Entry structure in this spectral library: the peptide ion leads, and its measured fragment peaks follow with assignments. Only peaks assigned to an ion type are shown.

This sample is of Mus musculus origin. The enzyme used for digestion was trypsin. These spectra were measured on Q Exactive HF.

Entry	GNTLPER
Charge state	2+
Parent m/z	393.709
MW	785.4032
#peak_mz | relative abundance | annotation
155.045 | 0.097 | b2-NH3
158.092 | 0.074 | y1-NH3
172.072 | 0.177 | b2
175.119 | 0.575 | y1
255.108 | 0.217 | b3-H2O
273.119 | 0.118 | b3
304.161 | 0.157 | y2
384.187 | 0.106 | y3-NH3
401.214 | 1.000 | y3
497.271 | 0.023 | y4-NH3
514.298 | 0.238 | y4
615.344 | 0.242 | y5
END
Confidence: 0.99